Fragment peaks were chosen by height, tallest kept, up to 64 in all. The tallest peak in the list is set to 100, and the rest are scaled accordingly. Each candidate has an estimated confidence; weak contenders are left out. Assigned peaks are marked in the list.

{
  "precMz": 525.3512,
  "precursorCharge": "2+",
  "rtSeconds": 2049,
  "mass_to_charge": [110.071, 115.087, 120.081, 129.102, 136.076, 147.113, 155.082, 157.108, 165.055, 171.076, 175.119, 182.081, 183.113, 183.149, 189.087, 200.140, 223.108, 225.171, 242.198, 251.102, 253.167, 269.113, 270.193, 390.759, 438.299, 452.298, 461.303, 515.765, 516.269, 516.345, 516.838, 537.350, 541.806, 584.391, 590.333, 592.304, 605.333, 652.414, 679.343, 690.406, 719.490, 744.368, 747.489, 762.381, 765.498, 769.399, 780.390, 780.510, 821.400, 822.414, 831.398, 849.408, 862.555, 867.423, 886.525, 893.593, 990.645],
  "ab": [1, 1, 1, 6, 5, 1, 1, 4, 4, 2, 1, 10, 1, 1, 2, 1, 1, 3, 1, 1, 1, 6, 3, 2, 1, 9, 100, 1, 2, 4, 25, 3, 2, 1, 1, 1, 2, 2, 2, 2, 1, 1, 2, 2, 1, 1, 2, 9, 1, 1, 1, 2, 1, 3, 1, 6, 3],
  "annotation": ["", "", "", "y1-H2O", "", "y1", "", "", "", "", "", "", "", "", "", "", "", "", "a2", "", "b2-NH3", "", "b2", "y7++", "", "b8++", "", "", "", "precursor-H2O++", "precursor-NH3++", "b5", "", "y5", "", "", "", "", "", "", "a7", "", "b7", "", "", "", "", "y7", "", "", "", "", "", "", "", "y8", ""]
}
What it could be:
1) RLPVAPLRK	99%
Mods: none
Elemental formula: C48H88N16O10
Calculated monoisotopic mass: 1048.6869 Da
Precursor mass error: +0.9 ppm
Share of listed intensity explained: 29%
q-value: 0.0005
Protein: Complement C1s subcomponent (C1S, P09871)
Organism: Homo sapiens
Residues whose order the peaks leave open: P3-V4, P6-L7

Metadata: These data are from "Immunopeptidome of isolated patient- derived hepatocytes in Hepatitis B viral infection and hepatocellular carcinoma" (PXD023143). Derived from Homo sapiens. The sample: extract: HLA-I bound peptides (immunoprecipitation). A protease was not used on the sample before the peptides were measured. Instrument: Orbitrap Fusion Lumos (fragmentation by HCD).